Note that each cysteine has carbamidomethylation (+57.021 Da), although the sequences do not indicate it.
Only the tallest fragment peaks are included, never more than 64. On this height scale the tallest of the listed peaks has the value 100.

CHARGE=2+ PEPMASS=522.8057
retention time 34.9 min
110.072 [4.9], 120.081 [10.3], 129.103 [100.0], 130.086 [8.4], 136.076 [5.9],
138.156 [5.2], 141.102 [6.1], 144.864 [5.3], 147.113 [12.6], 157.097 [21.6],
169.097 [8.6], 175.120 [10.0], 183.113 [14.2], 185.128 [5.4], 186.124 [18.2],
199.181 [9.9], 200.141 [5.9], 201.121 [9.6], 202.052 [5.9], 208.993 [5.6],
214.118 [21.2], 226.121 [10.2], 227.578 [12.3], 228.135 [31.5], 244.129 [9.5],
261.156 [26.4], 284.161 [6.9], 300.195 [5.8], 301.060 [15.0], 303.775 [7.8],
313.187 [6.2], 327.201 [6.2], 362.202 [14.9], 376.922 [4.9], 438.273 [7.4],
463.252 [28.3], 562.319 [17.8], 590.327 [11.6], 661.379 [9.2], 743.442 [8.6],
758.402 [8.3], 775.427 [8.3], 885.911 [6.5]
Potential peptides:
1. GVINVVTTNK, 0.99
Modified residues: none; Cleavages seen: 8 of 9; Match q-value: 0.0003; Precursor neutral mass: 1043.597 Da
Matched peaks: [(147.113, "y1"), (261.156, "y2"), (362.202, "y3"), (463.252, "y4"), (562.319, "y5"), (661.379, "y6"), (775.427, "y7"), (157.097, "b2"), (130.086, "y1-NH3"), (244.129, "y2-NH3"), (758.402, "y7-NH3"), (129.103, "a2"), (183.113, "int(VT-H2O)"), (186.124, "int(NV-CO)"), (200.141, "int(IN-CO)"), (201.121, "int(VT)"), (214.118, "int(NV)"), (228.135, "int(IN)"), (313.187, "int(NVV)"), (327.201, "int(VIN)")]

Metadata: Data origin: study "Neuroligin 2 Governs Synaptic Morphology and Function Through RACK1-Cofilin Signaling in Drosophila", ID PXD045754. The origin of the sample is Drosophila melanogaster. The study asks how Drosophila Neuroligin 2 (DNlg2) controls F-actin assembly at the neuromuscular junction. Mass spectrometry was used to find DNlg2-interacting proteins. One experiment used GFP-Trap pull-down of EGFP-tagged DNlg2 against a GFP-only control. The other used GST pull-downs of the extracellular and intracellular DNlg2 fragments incubated with adult fly head lysate. Sample details: extract: affinity pull-down. The enzyme used for digestion was trypsin. Recorded with HCD fragmentation (instrument: Q Exactive).